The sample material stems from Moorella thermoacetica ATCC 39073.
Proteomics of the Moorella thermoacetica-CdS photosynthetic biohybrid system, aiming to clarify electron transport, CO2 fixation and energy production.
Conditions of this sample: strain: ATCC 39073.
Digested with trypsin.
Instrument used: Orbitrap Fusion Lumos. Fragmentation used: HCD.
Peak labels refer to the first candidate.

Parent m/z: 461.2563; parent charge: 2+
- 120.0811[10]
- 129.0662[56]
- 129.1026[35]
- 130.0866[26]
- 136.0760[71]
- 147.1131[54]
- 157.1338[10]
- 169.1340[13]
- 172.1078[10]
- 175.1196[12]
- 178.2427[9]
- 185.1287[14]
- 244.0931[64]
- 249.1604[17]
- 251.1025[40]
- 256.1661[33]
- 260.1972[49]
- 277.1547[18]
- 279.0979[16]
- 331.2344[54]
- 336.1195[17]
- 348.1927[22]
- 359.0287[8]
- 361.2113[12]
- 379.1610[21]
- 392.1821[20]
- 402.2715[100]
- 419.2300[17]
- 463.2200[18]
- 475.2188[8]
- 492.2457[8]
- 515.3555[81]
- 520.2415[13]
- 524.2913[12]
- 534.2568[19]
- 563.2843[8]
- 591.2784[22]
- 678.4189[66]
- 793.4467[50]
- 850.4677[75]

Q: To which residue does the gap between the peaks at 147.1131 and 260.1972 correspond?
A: Observed difference: 113.0841. Matching residue: leucine or isoleucine (L/I). Residue mass: 113.0841.

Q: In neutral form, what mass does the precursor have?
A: Using (m/z − 1.00728) × 2, the mass is 920.498 Da.

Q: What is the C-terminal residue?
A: Lysine, symbol K.

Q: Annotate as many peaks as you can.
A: 147.1131 = y1, 260.1972 = y2, 331.2344 = y3, 402.2715 = y4, 515.3555 = y5, 678.4189 = y6, 793.4467 = y7, 850.4677 = y8, 129.0662 = b2, 244.0931 = b3, 520.2415 = b5, 591.2784 = b6, 129.1026 = y1-H2O, 130.0866 = y1-NH3, 492.2457 = a5, 563.2843 = a6, 157.1338 = internal LA-CO, 185.1287 = internal LA, 249.1604 = internal YL-CO, 251.1025 = internal DY-CO, 256.1661 = internal LAA, 277.1547 = internal YL, 279.0979 = internal DY, 336.1195 = internal GDY, 348.1927 = internal YLA, 392.1821 = internal DYL, 419.2300 = internal YLAA, 463.2200 = internal DYLA, 136.0760 = imm. Y

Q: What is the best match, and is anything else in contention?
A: {"AGDYLAALK": "secure"}

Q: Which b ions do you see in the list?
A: b2, b3, b5 and b6.

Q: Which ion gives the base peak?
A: For m/z 402.2715, the assignment is y4: the last 4 residues (AALK), charge 1+.

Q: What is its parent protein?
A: Glycine--tRNA ligase beta subunit (glyS, Q2RKV5), residues 635 to 643; it is shared, with other genes numbering 1.

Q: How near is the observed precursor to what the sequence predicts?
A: The calculated value is m/z 461.2556, and the resulting error is +1.4 ppm.